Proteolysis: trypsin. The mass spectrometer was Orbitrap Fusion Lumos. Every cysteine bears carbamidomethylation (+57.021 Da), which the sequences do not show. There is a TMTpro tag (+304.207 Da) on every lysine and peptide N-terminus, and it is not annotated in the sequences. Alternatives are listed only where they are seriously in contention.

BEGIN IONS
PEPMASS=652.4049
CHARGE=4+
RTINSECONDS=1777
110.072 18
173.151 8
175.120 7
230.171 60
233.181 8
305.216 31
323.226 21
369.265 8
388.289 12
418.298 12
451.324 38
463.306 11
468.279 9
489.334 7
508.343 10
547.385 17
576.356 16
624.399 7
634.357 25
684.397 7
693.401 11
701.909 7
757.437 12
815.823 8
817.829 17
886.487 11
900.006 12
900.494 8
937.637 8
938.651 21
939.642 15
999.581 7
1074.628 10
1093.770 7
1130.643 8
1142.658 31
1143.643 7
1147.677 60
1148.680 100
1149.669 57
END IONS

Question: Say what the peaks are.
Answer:
305.216,intact tag
369.265,b1^2+
451.324,y1
463.306,b3^2+
468.279,y11^4+
547.385,y4^2+
576.356,b5^2+
684.397,b7-H2O^2+
693.401,b7^2+
757.437,b8^2+
1093.770,y4

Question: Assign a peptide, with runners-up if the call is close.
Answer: KTSPEFSQPLKK (good, 90%)